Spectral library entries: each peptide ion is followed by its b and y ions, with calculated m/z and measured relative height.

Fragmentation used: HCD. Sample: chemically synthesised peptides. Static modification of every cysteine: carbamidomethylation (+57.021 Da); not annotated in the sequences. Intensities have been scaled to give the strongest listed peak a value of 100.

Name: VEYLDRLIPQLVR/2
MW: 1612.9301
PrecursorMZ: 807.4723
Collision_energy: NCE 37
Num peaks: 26
175.119 71 y1
229.118 54 b2
274.187 7 y2
387.271 5 y3
392.182 24 b3
445.243 3 b7++
497.830 100 y8++
501.785 1 b8++
505.266 3 b4
515.330 3 y4
550.311 1 b9++
555.343 5 y9++
611.885 4 y10++
612.383 89 y5
614.340 1 b10++
620.293 2 b5
693.417 73 y11++
725.467 27 y6
757.938 1 y12++
776.394 17 b6
838.551 38 y7
889.478 17 b7
1002.562 51 b8
1227.673 16 b10
1340.757 11 b11
1439.826 8 b12

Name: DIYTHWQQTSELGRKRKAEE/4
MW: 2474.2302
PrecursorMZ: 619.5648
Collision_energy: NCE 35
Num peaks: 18
148.060 27 y1
229.118 22 b2
476.235 3 y4
487.281 2 y8++
543.823 15 y9++
608.344 4 y10++
632.336 3 y5
651.860 23 y11++
661.677 83 y16+++
695.359 28 y17+++
702.384 35 y12++
749.714 58 y18+++
766.413 36 y13++
787.408 3 y19+++
816.367 3 b6
830.442 64 y14++
923.482 100 y15++
992.011 14 y16++

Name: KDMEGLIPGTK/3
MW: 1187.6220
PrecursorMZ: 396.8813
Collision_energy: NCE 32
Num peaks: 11
147.113 25 y1
201.621 32 y4++
244.129 13 b2
248.160 18 y2
305.182 28 y3
375.170 5 b3
402.235 100 y4
504.212 3 b4
515.319 7 y5
561.234 15 b5
674.318 34 b6

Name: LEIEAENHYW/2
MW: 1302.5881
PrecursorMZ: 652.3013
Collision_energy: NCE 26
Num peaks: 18
205.097 10 y1
243.134 100 b2
356.218 10 b3
368.160 2 y2
468.725 3 b8++
485.261 6 b4
505.219 6 y3
531.238 19 y8++
550.256 2 b9++
556.298 3 b5
619.262 9 y4
748.305 14 y5
819.342 46 y6
936.442 6 b8
948.385 56 y7
1061.469 76 y8
1099.505 7 b9
1190.511 14 y9

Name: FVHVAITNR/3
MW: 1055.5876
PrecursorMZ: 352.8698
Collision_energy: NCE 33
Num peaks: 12
175.119 72 y1
195.608 2 y3++
289.162 25 y2
384.203 94 b3
390.210 100 y3
405.733 8 y7++
455.267 6 y8++
483.271 20 b4
503.294 29 y4
554.309 14 b5
574.331 37 y5
673.399 31 y6

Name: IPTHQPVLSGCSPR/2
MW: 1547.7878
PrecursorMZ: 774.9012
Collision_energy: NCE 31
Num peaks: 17
175.119 2 y1
211.144 2 b2
272.172 2 y2
449.251 9 b4
576.256 2 y5
577.309 25 b5
619.309 17 y11++
663.288 8 y6
669.833 5 y12++
718.359 25 y13++
773.430 1 b7
776.372 4 y7
886.515 2 b8
972.493 100 y9
1100.552 23 y10
1237.611 2 y11
1338.658 7 y12

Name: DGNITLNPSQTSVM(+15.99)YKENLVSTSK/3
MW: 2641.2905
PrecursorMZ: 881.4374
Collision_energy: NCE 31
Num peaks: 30
147.113 5 y1
173.056 17 b2
234.145 10 y2
287.099 100 b3
335.193 11 y3
400.183 15 b4
422.225 42 y4
501.230 18 b5
521.293 12 y5
614.314 6 b6
634.377 5 y6
658.332 2 y11++
728.357 4 b7
748.420 6 y7
751.382 4 y13++
801.906 5 y14++
825.410 3 b8
865.935 3 y15++
877.463 12 y8
909.451 7 y16++
957.977 55 y17++
1005.557 10 y9
1014.999 18 y18++
1071.541 8 y19++
1122.065 13 y20++
1168.621 6 y10
1315.656 9 y11
1414.725 4 y12
1501.757 6 y13
1602.804 4 y14

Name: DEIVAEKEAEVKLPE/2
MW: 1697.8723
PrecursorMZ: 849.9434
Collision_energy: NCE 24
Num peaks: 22
148.060 8 y1
245.077 7 b2
245.113 100 y2
358.161 11 b3
358.197 16 y3
457.229 6 b4
486.292 9 y4
528.266 4 b5
585.361 4 y5
621.832 5 y11++
657.309 6 b6
671.348 8 b12++
714.403 5 y6
727.891 68 b13++
785.404 16 b7
914.447 11 b8
1042.578 4 y9
1114.526 8 b10
1213.595 9 b11
1242.658 5 y11
1341.690 8 b12
1454.774 14 b13

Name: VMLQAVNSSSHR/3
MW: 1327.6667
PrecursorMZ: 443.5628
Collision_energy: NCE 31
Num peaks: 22
156.593 1 y2++
175.119 30 y1
231.116 42 b2
243.625 2 y4++
287.141 4 y5++
312.178 10 y2
344.162 9 y6++
344.200 3 b3
393.696 5 y7++
399.210 23 y3
429.215 10 y8++
472.259 4 b4
486.242 33 y4
493.244 10 y9++
543.296 8 b5
549.786 9 y10++
573.274 46 y5
615.306 3 y11++
687.317 100 y6
786.385 45 y7
857.422 92 y8
985.481 13 y9

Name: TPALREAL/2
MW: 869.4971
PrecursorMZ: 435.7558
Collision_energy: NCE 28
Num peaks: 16
132.102 6 y1
199.108 9 b2
203.139 1 y2
270.145 3 b3
334.690 1 b6++
336.706 1 y6++
370.208 4 b7++
383.229 1 b4
385.232 100 y7++
488.283 7 y4
539.330 1 b5
601.367 21 y5
668.373 1 b6
672.404 60 y6
739.410 3 b7
769.457 20 y7